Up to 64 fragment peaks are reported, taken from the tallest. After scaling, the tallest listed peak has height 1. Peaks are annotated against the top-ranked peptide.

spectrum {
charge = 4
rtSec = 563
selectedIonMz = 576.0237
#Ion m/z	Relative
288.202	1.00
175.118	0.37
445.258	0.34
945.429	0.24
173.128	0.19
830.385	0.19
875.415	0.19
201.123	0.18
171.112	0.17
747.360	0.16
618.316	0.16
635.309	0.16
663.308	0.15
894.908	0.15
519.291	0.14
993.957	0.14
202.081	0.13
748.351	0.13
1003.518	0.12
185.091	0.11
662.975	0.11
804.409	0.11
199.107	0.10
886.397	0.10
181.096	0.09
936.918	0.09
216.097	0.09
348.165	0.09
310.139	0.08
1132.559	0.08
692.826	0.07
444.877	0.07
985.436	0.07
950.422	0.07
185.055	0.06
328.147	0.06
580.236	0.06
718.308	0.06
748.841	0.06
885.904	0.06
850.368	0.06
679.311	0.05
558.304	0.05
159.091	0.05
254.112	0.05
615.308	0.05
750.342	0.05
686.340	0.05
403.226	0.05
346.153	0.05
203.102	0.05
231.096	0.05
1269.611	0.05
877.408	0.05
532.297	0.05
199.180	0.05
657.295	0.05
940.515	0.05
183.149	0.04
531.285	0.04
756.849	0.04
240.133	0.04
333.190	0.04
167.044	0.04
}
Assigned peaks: [(175.12, "y1+"), (288.20, "y2+"), (403.23, "y3+"), (531.29, "y4+"), (618.32, "y5+"), (747.36, "y6+"), (875.42, "y7+"), (1003.52, "y8+"), (1132.56, "y9+"), (1269.61, "y10+"), (635.31, "y10++"), (692.83, "y11++"), (756.85, "y12++"), (830.39, "y13++"), (894.91, "y14++"), (945.43, "y15++"), (993.96, "y16++"), (662.98, "y16+++"), (201.12, "b2+"), (885.90, "b15++"), (886.40, "y14-NH3++"), (936.92, "y15-NH3++"), (985.44, "y16-NH3++"), (173.13, "a2+"), (171.11, "int(PT-CO)"), (181.10, "int(PT-H2O)"), (199.11, "int(PT)"), (202.08, "int(SN)"), (203.10, "int(TE-CO)"), (216.10, "int(SQ)"), (231.10, "int(TE)"), (310.14, "int(PTE-H2O)"), (328.15, "int(PTE)"), (663.31, "y16+++ isotope")]
Possible peptides: {"ISNPTEFQN[+0.9840]HEKQESQDLR": "95%"}
Modified residues: deamidation on N9
Theoretical neutral mass: 2300.0669 Da
Precursor mass error: -0.5 ppm
Backbone bonds with an ion: 17 of 18
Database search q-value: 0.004
Protein match: Nucleolar and spindle-associated protein 1 (NUSAP1, Q9BXS6)
Location: 110-128
Observed mass: 2300.066 Da

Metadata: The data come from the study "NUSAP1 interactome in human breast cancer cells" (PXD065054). The sample analysed here came from Homo sapiens. Proteolysis: trypsin. The peptide ions were fragmented by HCD; the mass spectrometer was Q Exactive HF.